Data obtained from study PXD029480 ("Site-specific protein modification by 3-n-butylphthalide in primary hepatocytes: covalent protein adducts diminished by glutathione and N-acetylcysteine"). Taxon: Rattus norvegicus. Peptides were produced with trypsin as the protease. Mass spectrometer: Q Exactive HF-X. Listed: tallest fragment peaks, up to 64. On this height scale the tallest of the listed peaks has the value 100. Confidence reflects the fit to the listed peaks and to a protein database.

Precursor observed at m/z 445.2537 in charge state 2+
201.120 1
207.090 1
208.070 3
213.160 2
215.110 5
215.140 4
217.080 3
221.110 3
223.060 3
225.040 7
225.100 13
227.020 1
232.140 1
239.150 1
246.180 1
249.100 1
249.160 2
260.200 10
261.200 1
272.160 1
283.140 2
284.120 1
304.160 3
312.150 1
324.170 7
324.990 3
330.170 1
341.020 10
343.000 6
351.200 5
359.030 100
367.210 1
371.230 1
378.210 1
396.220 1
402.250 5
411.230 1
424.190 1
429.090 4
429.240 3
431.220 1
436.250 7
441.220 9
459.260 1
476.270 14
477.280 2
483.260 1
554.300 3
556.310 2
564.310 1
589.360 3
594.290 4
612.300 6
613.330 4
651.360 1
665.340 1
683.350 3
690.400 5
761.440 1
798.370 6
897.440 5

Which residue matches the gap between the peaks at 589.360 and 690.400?
Difference 101.040, in line with threonine (T) (residue mass 101.048).

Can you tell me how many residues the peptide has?
8 residues in total.

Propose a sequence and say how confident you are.
QATISEIK (prob. 95%)

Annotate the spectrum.
260.20 y2, 476.27 y4, 589.36 y5, 690.40 y6, 761.44 y7, 371.23 y3-H2O, 283.14 b3-H2O, 284.12 b3-NH3, 396.22 b4-H2O, 483.26 b5-H2O, 612.30 b6-H2O, 436.25 parent-H2O++

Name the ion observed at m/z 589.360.
What appears at m/z 589.360 is y5, namely the last 5 residues (ISEIK), charge 1+.

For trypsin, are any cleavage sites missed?
There are none.